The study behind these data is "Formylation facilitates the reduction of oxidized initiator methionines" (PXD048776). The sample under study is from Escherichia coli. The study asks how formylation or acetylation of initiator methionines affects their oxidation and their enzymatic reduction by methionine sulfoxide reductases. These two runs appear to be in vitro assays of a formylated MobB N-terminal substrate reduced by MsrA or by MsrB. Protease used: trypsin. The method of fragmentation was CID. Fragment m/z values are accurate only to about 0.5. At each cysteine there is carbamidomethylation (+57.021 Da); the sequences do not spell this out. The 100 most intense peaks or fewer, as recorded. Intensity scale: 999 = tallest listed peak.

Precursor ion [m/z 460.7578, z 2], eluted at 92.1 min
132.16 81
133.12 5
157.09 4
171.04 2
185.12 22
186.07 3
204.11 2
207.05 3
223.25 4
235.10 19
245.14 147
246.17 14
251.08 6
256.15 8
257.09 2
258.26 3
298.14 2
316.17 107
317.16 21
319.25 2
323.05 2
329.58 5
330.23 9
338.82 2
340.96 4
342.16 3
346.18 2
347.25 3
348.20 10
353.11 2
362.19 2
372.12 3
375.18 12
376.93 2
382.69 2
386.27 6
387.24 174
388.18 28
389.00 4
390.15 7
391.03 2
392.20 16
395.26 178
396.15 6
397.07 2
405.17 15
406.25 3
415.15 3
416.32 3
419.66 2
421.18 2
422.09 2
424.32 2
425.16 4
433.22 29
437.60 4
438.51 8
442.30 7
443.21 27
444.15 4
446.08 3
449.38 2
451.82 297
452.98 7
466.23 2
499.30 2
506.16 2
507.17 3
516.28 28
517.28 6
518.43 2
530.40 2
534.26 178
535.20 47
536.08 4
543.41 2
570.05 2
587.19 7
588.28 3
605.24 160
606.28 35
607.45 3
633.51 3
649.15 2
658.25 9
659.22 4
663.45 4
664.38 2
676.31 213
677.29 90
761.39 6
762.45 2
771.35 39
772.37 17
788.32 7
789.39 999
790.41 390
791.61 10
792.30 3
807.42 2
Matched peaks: [(132.16, "y1 +L"), (245.14, "y2 +L"), (316.17, "y3 +A"), (387.24, "y4 +A"), (534.26, "b5"), (605.24, "b6 +A"), (676.31, "b7 +A"), (789.39, "b8 +L"), (771.35, "b8-H2O"), (451.82, "p-H2O(2+)"), (535.20, "b5 13C"), (606.28, "b6 13C"), (677.29, "b7 13C"), (772.37, "b8-H2O 13C"), (790.41, "b8 13C")]
Peptide candidates:
1) IGSFEAALL	99%
Calculated monoisotopic mass: 919.5015 Da; Precursor mass error: -0.5 ppm; Intensity explained: 81%; Bonds covered: 4 of 8; From protein: ATP synthase subunit alpha (atpA, P0ABB2); Protein positions: 464-472; Species: Escherichia coli; Precursor neutral mass: 919.501 Da; Specificity: one end was not made by the enzyme; Order not fixed by the main ion series: I1-E5